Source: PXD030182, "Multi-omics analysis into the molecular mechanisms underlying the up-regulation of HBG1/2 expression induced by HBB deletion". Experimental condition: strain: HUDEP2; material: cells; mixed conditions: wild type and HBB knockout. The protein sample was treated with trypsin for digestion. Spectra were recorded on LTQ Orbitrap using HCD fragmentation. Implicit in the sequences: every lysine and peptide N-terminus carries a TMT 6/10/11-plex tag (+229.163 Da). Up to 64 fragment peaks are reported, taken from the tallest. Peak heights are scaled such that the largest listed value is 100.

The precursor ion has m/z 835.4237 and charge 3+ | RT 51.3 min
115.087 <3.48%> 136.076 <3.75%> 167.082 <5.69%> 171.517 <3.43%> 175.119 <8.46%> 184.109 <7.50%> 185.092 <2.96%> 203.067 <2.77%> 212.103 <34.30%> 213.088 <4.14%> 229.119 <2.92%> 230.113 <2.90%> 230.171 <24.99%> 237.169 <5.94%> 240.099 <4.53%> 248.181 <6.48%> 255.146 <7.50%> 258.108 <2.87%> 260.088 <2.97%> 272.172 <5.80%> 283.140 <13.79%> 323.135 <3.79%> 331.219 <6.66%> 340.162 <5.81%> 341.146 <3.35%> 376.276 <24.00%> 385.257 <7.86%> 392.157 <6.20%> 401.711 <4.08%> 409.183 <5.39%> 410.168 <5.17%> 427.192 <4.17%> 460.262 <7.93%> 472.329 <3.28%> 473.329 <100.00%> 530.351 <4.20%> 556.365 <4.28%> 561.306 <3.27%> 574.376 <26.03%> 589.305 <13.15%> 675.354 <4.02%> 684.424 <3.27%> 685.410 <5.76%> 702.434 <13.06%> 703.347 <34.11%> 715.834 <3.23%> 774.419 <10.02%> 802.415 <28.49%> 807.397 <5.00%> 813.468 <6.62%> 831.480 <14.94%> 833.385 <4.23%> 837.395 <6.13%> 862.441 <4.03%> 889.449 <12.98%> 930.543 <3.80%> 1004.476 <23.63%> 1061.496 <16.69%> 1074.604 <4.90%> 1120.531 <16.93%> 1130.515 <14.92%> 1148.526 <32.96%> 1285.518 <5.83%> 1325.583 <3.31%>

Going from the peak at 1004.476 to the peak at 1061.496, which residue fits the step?
The spacing comes out at 57.020. That corresponds to glycine (G), residue mass 57.021.

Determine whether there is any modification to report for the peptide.
None.

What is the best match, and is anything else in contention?
TEENVSDGSPNAGSVEQTPK
ID confidence: 0.99

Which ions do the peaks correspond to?
376.28 -> y1; 473.33 -> y2; 237.17 -> y2²⁺; 574.38 -> y3; 702.43 -> y4; 831.48 -> y5; 930.54 -> y6; 1074.60 -> y8; 331.22 -> b1; 460.26 -> b2; 589.31 -> b3; 703.35 -> b4; 802.42 -> b5; 889.45 -> b6; 1004.48 -> b7; 1061.50 -> b8; 1148.53 -> b9; 556.37 -> y3-H2O; 684.42 -> y4-H2O; 685.41 -> y4-NH3; 813.47 -> y5-H2O; 1130.52 -> b9-H2O; 561.31 -> a3; 675.35 -> a4; 774.42 -> a5; 1120.53 -> a9; 167.08 -> int. SP-H2O; 184.11 -> int. PN-CO; 185.09 -> int. SP; 203.07 -> int. SD; 212.10 -> int. PN; 229.12 -> int. VE; 230.11 -> int. QT; 240.10 -> int. EQ-H2O; 258.11 -> int. EQ; 260.09 -> int. SDG; 283.14 -> int. PNA; 340.16 -> int. PNAG; 427.19 -> int. PNAGS; 230.17 -> whole tag

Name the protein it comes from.
Cyclin-dependent kinase inhibitor 1B (CDKN1B, P46527), residues 170 to 189.